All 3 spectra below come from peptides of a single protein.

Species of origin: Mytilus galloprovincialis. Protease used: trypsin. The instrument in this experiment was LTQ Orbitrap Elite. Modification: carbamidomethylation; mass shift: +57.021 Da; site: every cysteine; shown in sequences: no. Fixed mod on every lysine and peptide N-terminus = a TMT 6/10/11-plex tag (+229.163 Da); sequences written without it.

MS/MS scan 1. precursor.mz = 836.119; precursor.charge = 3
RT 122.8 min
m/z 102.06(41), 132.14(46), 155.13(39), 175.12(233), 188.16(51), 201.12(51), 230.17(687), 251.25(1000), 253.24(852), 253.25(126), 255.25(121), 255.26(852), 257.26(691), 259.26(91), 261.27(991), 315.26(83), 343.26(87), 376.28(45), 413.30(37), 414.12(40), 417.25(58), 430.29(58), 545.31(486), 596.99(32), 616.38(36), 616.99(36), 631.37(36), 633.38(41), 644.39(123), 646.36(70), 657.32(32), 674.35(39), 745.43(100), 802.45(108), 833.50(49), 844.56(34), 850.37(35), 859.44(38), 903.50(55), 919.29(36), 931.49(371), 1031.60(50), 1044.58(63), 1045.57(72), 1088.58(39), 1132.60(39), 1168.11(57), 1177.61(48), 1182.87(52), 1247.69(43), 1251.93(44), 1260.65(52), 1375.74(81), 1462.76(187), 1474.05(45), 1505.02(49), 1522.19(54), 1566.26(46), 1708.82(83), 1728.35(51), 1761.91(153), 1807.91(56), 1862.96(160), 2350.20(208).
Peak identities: tag ion at 230.17, b3 at 545.31, b7 at 931.49, y1 at 175.12, y10 at 1462.76, y14 at 1862.96, y13 at 1761.91, b4 at 644.39, b6 at 802.45, b5 at 745.43, b1 at 343.26, a1 at 315.26, y9 at 1375.74, b15(2+) at 1045.57, b8 at 1044.58, y3 at 417.25, b2 at 430.29, a7 at 903.50, b10 at 1260.65, y6 at 1031.60, imm E at 102.06, y5 at 674.35, y5-NH3 at 657.32
First choice: LSDVTGELSESQKQEIER - 0.99

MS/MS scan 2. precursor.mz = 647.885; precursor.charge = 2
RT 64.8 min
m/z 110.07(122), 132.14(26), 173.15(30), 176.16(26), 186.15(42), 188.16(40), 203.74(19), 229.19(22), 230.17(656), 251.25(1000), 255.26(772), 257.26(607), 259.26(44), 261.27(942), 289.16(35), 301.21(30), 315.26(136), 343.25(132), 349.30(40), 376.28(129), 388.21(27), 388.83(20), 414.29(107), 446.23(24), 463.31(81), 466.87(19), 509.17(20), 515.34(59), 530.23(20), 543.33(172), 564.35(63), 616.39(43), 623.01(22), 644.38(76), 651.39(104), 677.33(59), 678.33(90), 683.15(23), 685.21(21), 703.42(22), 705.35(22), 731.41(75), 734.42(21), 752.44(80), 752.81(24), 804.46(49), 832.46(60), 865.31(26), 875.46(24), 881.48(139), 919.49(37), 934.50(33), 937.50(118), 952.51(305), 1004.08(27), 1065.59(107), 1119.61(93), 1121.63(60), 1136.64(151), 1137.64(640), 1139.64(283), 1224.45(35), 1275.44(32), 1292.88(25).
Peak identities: tag ion at 230.17, y7 at 952.51, b3 at 543.33, y6 at 881.48, a1 at 315.26, b1 at 343.25, y1 at 376.28, b2 at 414.29, y4 at 651.39, y2 at 463.31, y5 at 752.44, b4 at 644.38, b5 at 731.41, y3 at 564.35, b6 at 832.46, a3 at 515.34, a6 at 804.46, a4 at 616.39, b7 at 919.49, y7-H2O at 934.50, a5 at 703.42, y5-H2O at 734.42
First choice: LAETSTSK - 0.99

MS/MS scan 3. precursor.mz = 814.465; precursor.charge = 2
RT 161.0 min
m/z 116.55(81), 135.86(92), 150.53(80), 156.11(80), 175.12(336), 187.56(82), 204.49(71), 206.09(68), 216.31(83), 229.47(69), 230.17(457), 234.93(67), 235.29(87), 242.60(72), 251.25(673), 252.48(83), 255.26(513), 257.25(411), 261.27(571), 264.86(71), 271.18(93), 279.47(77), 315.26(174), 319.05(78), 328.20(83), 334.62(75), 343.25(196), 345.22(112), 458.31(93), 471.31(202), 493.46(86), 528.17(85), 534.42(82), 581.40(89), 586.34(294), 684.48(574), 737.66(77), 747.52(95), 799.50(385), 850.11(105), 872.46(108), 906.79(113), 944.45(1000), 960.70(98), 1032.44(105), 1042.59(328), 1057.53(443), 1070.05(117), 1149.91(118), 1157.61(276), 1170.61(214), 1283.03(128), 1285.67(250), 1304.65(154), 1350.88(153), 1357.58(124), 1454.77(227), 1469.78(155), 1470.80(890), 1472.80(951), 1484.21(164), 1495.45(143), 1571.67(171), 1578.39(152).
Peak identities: b6 at 944.45, y6 at 684.48, tag ion at 230.17, b7 at 1057.53, y7 at 799.50, y1 at 175.12, y9 at 1042.59, b3 at 586.34, y10 at 1157.61, y11 at 1285.67, b8 at 1170.61, b2 at 471.31, b1 at 343.25, a1 at 315.26, y3 at 345.22, y2-NH3 at 271.18, y4 at 458.31, y3-NH3 at 328.20
First choice: LQDQDDLILGLR - 0.99

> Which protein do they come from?
FHA domain-containing protein (MGAL_10B009428, A0A8B6FS94).

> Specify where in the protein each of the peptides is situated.
LAETSTSK (570-577), LQDQDDLILGLR (931-942), LSDVTGELSESQKQEIER (952-969).

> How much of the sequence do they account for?
38 of 1391 residues; coverage 3%.